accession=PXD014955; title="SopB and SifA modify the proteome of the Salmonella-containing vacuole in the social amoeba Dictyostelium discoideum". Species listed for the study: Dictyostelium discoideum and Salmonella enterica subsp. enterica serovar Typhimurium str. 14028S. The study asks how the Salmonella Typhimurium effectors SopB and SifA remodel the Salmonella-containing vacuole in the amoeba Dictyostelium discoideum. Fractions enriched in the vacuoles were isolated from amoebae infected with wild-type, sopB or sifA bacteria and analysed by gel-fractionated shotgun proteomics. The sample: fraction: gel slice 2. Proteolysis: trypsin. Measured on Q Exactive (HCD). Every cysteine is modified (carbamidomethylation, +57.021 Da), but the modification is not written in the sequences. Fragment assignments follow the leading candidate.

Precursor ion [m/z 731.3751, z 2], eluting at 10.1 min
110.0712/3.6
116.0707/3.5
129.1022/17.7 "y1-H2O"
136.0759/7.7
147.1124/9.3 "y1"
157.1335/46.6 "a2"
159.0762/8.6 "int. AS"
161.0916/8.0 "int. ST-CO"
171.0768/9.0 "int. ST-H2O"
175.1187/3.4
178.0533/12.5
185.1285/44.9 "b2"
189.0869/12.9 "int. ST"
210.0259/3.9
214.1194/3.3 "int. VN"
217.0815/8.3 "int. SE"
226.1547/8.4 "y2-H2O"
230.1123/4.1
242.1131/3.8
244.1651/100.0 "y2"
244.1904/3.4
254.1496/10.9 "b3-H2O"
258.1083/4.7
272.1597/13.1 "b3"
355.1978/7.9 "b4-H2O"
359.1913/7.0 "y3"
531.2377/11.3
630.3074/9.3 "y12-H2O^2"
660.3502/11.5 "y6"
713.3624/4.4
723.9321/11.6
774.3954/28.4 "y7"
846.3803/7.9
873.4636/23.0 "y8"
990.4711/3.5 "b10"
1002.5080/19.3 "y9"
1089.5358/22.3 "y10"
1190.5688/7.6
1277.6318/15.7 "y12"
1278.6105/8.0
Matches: {"LASTSEVNSTLDPK": "very high, 99%"}
Modified residues: none
Chemical formula: C61H104N16O25
Monoisotopic mass: 1460.7359 Da
Share of listed intensity explained: 82%
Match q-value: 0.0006
Species: Dictyostelium discoideum
Neutral mass: 1460.736 Da